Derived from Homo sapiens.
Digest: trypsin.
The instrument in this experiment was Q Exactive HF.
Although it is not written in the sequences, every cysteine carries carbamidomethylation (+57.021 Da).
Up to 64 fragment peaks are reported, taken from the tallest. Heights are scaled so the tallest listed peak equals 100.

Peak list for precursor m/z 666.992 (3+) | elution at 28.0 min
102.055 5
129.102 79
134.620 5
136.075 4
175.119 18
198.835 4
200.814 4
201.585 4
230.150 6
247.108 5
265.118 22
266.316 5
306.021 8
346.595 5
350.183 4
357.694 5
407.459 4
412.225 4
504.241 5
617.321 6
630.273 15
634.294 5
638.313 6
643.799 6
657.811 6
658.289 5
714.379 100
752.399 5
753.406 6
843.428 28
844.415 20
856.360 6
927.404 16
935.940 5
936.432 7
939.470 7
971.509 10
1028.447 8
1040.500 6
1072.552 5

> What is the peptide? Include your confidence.
KGGEEEPEATKEPLEAER
Match probability: 99%

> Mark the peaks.
175.119 y1, 504.241 y4, 617.321 y5, 714.379 y6, 357.694 y6(2+), 843.428 y7, 971.509 y8, 1072.552 y9, 935.940 y17(2+), 630.273 b6, 856.360 b8, 927.404 b9, 1028.447 b10, 634.294 b12-H2O(2+), 230.150 internal TK, 102.055 E immonium